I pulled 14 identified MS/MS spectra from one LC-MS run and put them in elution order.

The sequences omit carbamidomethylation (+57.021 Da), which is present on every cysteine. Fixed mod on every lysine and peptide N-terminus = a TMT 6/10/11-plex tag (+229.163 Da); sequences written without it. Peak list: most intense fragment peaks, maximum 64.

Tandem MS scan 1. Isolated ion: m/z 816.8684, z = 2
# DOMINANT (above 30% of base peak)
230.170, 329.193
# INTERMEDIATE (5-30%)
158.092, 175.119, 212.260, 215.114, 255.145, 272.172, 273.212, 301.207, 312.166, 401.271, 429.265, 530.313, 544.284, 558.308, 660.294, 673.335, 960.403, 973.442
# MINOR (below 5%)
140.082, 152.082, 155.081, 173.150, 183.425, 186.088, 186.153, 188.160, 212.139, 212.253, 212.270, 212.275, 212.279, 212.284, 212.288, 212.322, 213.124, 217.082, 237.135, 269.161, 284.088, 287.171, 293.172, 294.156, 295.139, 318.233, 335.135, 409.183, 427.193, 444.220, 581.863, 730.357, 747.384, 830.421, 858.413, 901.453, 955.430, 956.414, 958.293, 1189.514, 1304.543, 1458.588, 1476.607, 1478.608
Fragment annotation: 155.08 internal GP, 158.09 y1-NH3, 175.12 y1, 186.09 internal GQ, 217.08 internal SE, 230.17 intact tag, 255.15 y2-NH3, 272.17 y2, 273.21 a1, 301.21 b1, 312.17 y3-NH3, 329.19 y3, 401.27 a2, 427.19 y4-NH3, 429.27 b2, 444.22 y4, 530.31 a3, 558.31 b3, 660.29 y6, 673.34 b4, 730.36 b5, 830.42 a6, 858.41 b6, 955.43 b7-H2O, 956.41 b7-NH3, 960.40 y9, 973.44 b7, 1189.51 b9, 1304.54 b10
Match: AQEDGQDSEDGPR
Posterior probability: 99%

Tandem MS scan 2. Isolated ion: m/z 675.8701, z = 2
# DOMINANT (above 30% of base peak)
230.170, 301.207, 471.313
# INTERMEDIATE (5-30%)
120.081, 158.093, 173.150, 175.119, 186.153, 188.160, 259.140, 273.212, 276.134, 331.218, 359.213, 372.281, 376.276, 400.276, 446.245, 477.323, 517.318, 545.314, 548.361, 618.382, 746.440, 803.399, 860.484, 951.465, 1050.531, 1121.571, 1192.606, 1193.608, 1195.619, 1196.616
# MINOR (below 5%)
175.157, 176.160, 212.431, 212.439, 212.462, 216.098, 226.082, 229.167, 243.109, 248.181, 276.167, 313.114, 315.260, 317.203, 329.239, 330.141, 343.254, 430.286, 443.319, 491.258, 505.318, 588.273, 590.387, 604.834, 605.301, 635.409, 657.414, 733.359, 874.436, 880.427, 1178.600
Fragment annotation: 120.08 immonium F, 158.09 y1-NH3, 175.12 y1, 216.10 internal SQ, 230.17 intact tag, 243.11 internal QN, 259.14 y2-NH3, 273.21 a1, 276.13 internal FQ, 276.17 y2, 301.21 b1, 330.14 internal QNS, 372.28 a2, 400.28 b2, 443.32 a3, 471.31 b3, 491.26 y4, 588.27 y5-NH3, 590.39 a4, 605.30 y5, 618.38 b4, 733.36 y6, 746.44 b5, 860.48 b6, 880.43 y7, 951.47 y8, 1050.53 y9
Match: AVAFQNSQTR
Posterior probability: 99%

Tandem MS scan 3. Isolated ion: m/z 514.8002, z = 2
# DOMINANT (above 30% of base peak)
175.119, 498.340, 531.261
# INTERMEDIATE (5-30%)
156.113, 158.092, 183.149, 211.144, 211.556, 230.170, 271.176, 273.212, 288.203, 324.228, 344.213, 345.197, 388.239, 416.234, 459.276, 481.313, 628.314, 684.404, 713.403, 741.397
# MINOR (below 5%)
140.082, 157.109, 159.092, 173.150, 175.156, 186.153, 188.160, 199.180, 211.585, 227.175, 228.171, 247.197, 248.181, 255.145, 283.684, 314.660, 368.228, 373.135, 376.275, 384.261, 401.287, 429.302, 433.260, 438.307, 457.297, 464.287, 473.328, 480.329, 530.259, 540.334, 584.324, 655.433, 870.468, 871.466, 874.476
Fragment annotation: 157.11 y1-H2O, 158.09 y1-NH3, 175.12 y1, 183.15 internal PI-CO, 199.18 internal IL-CO, 211.14 internal PI, 227.18 internal IL, 230.17 intact tag, 271.18 y2-NH3, 288.20 y2, 324.23 internal PIL, 345.20 b1, 384.26 y3-NH3, 388.24 a2, 401.29 y3, 416.23 b2, 480.33 y4-H2O, 481.31 y4-NH3, 498.34 y4, 531.26 b3, 628.31 b4, 684.40 y6, 713.40 a5, 741.40 b5
Match: DADPILR
Posterior probability: 99%

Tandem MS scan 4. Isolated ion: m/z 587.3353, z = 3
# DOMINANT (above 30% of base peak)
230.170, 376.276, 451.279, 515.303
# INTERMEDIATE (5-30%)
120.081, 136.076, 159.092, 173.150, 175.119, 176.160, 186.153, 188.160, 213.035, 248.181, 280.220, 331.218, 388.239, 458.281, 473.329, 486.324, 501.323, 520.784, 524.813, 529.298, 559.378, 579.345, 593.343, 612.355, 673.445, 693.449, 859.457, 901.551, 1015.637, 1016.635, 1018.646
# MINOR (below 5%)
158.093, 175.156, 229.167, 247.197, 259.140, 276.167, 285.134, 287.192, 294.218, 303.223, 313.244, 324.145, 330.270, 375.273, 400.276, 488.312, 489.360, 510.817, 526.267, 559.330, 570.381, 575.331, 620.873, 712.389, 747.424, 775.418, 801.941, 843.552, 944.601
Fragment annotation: 120.08 immonium F, 158.09 y1-NH3, 159.09 immonium W, 175.12 y1, 230.17 intact tag, 259.14 y2-NH3, 276.17 y2, 294.22 b1++, 451.28 b4++, 524.81 b5++, 575.33 y4, 593.34 b6++, 712.39 y5, 859.46 y6, 901.55 b4
Match: KAQDFHWLTR
Posterior probability: 90%

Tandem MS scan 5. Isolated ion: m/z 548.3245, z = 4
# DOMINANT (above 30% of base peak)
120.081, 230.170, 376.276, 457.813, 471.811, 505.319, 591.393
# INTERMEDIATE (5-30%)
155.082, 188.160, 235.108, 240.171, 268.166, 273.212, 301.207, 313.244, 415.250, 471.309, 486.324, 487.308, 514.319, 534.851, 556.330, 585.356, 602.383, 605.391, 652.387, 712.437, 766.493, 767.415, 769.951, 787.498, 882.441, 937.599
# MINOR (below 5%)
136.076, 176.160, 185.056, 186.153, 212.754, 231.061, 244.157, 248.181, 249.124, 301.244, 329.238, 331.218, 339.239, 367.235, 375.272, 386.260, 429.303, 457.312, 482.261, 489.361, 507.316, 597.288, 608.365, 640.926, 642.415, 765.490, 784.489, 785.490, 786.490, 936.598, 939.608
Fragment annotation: 120.08 immonium F, 155.08 internal PG, 230.17 intact tag, 231.06 internal DD, 244.16 y2-H2O++, 268.17 internal PGL, 273.21 a1, 301.21 b1, 367.24 internal PGLV, 376.28 y1, 415.25 b2, 429.30 internal AK, 471.81 b5++, 482.26 internal PGLVD, 486.32 a3, 487.31 y2-H2O, 505.32 y2, 514.32 b3, 585.36 b4, 597.29 internal PGLVDD, 605.39 b8++, 642.42 internal NVAK, 652.39 y3, 712.44 b10++, 767.42 y4, 769.95 b11++, 882.44 y5
Match: ANVAKPGLVDDFEK
Posterior probability: 99%

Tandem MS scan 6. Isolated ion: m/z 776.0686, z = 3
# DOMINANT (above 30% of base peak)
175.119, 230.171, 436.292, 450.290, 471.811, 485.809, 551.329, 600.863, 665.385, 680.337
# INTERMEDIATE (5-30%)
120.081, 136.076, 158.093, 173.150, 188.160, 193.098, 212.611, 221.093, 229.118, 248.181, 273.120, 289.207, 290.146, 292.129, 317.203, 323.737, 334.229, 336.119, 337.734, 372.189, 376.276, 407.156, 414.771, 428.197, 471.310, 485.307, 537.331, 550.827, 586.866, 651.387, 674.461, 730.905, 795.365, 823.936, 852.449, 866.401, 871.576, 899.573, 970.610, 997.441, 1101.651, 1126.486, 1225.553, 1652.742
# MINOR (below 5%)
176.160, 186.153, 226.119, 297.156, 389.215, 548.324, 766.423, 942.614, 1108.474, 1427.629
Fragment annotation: 136.08 immonium Y, 158.09 y1-NH3, 175.12 y1, 193.10 internal GY-CO, 221.09 internal GY, 226.12 internal PGA, 229.12 internal VE, 230.17 intact tag, 273.12 y2-NH3, 289.21 a1, 290.15 y2, 292.13 internal GYA, 297.16 internal PGAA, 317.20 b1, 336.12 internal DGY, 337.73 b2++, 372.19 y3-NH3, 389.22 y3, 407.16 internal ADGY, 414.77 b4++, 428.20 internal PGAAM, 450.29 b5++, 485.81 b6++, 551.33 b7++, 600.86 b8++, 665.39 b9++, 674.46 b2, 680.34 y6, 730.91 b10++, 766.42 b11++, 795.37 y7, 823.94 b12++, 852.45 b13++, 866.40 y8, 871.58 a5, 899.57 b5, 942.61 a6, 970.61 b6, 997.44 y9, 1101.65 b7, 1108.47 y10-H2O, 1126.49 y10, 1225.55 y11, 1427.63 y13, 1652.74 y16
Match: SKPGAAMVEMADGYAVDR
Posterior probability: 99%

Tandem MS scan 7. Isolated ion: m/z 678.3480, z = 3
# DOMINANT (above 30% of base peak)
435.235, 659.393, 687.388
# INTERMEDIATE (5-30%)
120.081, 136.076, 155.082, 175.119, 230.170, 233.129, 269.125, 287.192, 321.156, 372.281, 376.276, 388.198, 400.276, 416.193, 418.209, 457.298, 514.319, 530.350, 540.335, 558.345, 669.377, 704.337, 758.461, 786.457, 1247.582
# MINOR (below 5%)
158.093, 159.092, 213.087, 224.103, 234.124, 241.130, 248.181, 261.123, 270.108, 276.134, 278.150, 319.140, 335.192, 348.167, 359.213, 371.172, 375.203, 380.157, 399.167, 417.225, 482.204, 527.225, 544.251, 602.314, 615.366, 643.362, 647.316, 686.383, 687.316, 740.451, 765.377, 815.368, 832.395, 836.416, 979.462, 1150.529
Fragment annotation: 120.08 immonium F, 136.08 immonium Y, 155.08 internal PG, 158.09 y1-NH3, 175.12 y1, 213.09 internal PD, 230.17 intact tag, 233.13 internal PY-CO, 261.12 internal PY, 269.13 internal PGN, 270.11 internal GPD, 276.13 internal FQ, 287.19 b1, 319.14 internal GNF, 321.16 y2-NH3, 372.28 a2, 400.28 b2, 416.19 internal PGNF, 417.23 y3-H2O, 418.21 y3-NH3, 435.24 y3, 457.30 b3, 530.35 a4, 540.34 b4-H2O, 544.25 internal PGNFQ, 558.35 b4, 647.32 y5, 659.39 a5, 669.38 b5-H2O, 687.32 y6-NH3, 687.39 b5, 704.34 y6, 758.46 a6, 786.46 b6, 815.37 y7-NH3, 832.40 y7, 979.46 y8, 1150.53 y10, 1247.58 y11
Match: GLGTEVPGNFQGPDPYR
Posterior probability: 99%

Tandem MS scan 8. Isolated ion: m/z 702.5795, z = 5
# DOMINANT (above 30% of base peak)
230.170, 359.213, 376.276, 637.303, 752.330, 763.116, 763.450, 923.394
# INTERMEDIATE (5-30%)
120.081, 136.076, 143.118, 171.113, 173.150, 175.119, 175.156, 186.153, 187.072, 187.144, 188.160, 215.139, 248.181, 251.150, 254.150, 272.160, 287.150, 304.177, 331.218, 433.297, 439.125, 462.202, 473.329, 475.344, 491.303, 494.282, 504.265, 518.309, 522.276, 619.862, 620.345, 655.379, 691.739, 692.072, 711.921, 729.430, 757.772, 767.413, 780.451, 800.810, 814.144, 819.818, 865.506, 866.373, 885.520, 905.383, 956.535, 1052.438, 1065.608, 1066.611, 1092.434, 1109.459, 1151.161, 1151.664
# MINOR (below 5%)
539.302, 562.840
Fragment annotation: 120.08 immonium F, 136.08 immonium Y, 143.12 internal GI-CO, 171.11 internal GI, 187.07 internal GE, 187.14 internal IT-CO, 215.14 internal IT, 230.17 intact tag, 251.15 internal LH, 254.15 internal GIT-H2O, 272.16 internal GIT, 304.18 internal FR, 331.22 a1, 359.21 b1, 376.28 y1, 491.30 y2, 494.28 a2, 504.27 b2-H2O, 518.31 internal TIFR, 522.28 b2, 562.84 y5++, 619.86 y6++, 620.35 y3, 637.30 b3, 655.38 y7++, 691.74 y13+++, 692.07 y13+++ 13C, 711.92 y8++, 729.43 y14+++, 752.33 b4, 763.12 y15+++, 763.45 y15+++ 13C, 767.41 y4, 780.45 y9++, 800.81 y16+++, 819.82 y17+++, 866.37 b5, 885.52 y11++, 905.38 b6-H2O, 923.39 b6, 1052.44 b7, 1092.43 b8-NH3, 1109.46 b8
Match: EYDDNGEGITIFRPLHLANKFEDK
Posterior probability: 99%

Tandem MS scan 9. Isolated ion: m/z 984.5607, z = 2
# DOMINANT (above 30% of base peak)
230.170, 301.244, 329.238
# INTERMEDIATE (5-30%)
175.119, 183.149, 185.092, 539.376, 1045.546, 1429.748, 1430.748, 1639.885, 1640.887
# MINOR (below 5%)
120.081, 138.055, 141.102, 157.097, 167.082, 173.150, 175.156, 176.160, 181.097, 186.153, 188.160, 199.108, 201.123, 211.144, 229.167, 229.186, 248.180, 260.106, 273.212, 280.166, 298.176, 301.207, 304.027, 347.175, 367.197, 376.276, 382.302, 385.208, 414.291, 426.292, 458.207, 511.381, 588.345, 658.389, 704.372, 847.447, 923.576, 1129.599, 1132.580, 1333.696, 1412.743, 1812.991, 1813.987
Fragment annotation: 175.12 y1, 230.17 intact tag, 280.17 internal LPS-H2O, 298.18 internal LPS, 301.24 a1, 329.24 b1, 385.21 internal PSLS, 426.29 b2, 458.21 internal PTMQ, 511.38 a3, 539.38 b3, 588.35 y6, 847.45 y8, 923.58 b7, 1045.55 y10, 1132.58 y11, 1429.75 y14, 1430.75 y14 13C, 1639.89 y16, 1640.89 y16 13C
Match: VPLPSLSPTMQAGTIAR
Posterior probability: 99%

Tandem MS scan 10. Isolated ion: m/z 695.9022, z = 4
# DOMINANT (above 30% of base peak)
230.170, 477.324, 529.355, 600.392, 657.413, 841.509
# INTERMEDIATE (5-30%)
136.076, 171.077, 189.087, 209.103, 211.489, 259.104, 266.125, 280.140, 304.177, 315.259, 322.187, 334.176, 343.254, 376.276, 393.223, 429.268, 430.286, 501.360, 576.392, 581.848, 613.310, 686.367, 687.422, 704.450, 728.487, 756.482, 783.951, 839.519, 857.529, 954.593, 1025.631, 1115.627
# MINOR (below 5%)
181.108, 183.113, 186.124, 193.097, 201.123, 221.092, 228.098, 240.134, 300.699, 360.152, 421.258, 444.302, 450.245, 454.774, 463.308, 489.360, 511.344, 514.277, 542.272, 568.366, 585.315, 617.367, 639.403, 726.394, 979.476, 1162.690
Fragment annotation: 136.08 immonium Y, 171.08 internal TS-H2O, 181.11 internal AH-CO, 183.11 internal VT-H2O, 189.09 internal TS, 193.10 internal GY-CO, 201.12 internal VT, 209.10 internal AH, 221.09 internal GY, 230.17 intact tag, 259.10 internal SGN, 266.13 internal HQ, 280.14 internal AHA, 315.26 a1, 322.19 internal LAH, 334.18 internal GYL, 343.25 b1, 360.15 internal TSGN, 376.28 y1, 393.22 internal LAHA, 421.26 y5++, 430.29 b2, 450.25 internal AIHQ, 477.32 y2, 501.36 a3, 511.34 b3-H2O, 529.36 b3, 576.39 y3, 581.85 y8++, 600.39 b4, 617.37 y9++, 639.40 b5-H2O, 657.41 b5, 687.42 y4-NH3, 704.45 y4, 728.49 a6, 756.48 b6, 783.95 y12++, 839.52 b7-H2O, 841.51 y5, 857.53 b7, 954.59 y6, 1025.63 y7, 1115.63 b10, 1162.69 y8
Match: ISVAGVTSGNVGYLAHAIHQVTK
Posterior probability: 99%

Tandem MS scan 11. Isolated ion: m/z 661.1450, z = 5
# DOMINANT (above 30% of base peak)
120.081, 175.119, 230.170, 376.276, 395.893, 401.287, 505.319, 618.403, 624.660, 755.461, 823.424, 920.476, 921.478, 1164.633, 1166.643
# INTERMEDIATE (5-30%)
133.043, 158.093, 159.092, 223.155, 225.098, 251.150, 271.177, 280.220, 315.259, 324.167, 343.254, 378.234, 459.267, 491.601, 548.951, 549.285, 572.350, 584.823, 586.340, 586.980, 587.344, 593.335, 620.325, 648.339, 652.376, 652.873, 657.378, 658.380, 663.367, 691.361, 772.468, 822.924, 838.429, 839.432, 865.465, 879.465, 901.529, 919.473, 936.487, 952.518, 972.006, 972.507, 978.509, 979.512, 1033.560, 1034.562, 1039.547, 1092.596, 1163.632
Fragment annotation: 133.04 immonium C(cam), 159.09 immonium W, 230.17 intact tag, 376.28 y1, 378.23 y4++, 395.89 b6+++, 505.32 y2, 548.95 b10+++, 549.29 b10+++ 13C, 584.82 b6-NH3++, 593.34 b6++, 618.40 y3, 624.66 b12+++, 648.34 b13+++, 755.46 y4, 822.92 b10++, 823.42 b10++ 13C, 879.47 b11++, 936.49 b12++, 972.01 b13++, 972.51 b13++ 13C
Match: KPDRDDWESGLNAMECALHLEK
Posterior probability: 90%
Probably mixed in: FENAFLSHVISQHQSLLGNIR (4+), giving 175.12 y1, 459.27 y4, 572.35 y5, 620.33 b3, 691.36 b4, 772.47 y7, 838.43 b5

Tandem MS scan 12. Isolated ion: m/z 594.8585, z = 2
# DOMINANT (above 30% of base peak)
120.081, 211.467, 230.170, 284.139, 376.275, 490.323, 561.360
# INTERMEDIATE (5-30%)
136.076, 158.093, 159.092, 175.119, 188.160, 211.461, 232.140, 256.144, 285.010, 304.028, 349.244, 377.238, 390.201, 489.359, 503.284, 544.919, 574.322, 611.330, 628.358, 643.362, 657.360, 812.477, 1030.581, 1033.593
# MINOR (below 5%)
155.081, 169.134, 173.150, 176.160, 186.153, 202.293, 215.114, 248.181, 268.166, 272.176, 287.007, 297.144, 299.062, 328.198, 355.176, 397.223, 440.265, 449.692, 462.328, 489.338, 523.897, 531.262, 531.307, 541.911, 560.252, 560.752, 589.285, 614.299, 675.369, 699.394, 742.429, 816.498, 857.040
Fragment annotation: 120.08 immonium F, 158.09 y1-NH3, 159.09 immonium W, 175.12 y1, 215.11 y2-NH3, 230.17 intact tag, 232.14 y2, 328.20 y3-NH3, 349.24 a1, 355.18 internal APW, 377.24 b1, 397.22 internal PWI, 462.33 a2, 490.32 b2, 531.31 y4, 561.36 b3, 611.33 y5-NH3, 628.36 y5, 699.39 y6, 812.48 y7
Match: FLAPWIGR
Posterior probability: 99%

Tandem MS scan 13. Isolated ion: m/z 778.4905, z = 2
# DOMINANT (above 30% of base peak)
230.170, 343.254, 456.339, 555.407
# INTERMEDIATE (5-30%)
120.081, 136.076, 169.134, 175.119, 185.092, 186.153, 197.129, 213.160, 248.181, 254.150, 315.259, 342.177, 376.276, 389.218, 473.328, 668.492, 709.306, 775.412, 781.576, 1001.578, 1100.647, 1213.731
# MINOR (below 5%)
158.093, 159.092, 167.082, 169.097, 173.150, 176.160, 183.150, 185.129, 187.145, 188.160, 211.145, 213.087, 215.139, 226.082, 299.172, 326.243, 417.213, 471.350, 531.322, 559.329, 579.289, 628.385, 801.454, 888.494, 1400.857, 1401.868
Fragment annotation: 136.08 immonium Y, 158.09 y1-NH3, 167.08 internal PS-H2O, 169.13 internal PV-CO, 175.12 y1, 183.15 internal LP-CO, 185.09 internal PS, 197.13 internal PV, 211.15 internal LP, 213.16 internal LV, 230.17 intact tag, 254.15 internal PVG, 315.26 a1, 326.24 internal LVL, 342.18 y3-NH3, 343.25 b1, 417.21 internal PVGY, 456.34 b2, 555.41 b3, 579.29 y5, 668.49 b4, 775.41 y7, 781.58 b5, 888.49 y8, 1001.58 y9, 1100.65 y10, 1213.73 y11
Match: LLVLLPVGYPSR
Posterior probability: 99%

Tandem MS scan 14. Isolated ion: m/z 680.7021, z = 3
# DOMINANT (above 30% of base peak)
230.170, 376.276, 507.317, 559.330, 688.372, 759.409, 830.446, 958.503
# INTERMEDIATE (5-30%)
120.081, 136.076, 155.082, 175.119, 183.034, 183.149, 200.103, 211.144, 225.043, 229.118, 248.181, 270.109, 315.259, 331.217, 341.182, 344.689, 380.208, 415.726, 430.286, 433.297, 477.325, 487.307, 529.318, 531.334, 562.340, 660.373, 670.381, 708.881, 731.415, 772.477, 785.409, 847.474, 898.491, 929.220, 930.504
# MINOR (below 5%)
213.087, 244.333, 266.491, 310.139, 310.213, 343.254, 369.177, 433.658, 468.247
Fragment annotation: 136.08 immonium Y, 200.10 internal AQ, 229.12 internal VE, 230.17 intact tag, 331.22 b1, 376.28 y1, 430.29 b2, 507.32 y2, 531.33 a3, 559.33 b3, 660.37 a4, 670.38 y3, 688.37 b4, 731.42 a5, 759.41 b5, 785.41 y4, 830.45 b6, 898.49 y5, 930.50 a7, 958.50 b7
Match: TVEEAAQLALDYMK
Posterior probability: 90%

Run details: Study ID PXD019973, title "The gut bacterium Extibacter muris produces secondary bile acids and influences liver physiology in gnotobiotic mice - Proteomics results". Sample: Mus musculus. Sample details: material: liver. The protease here was trypsin. Measured on Q Exactive HF.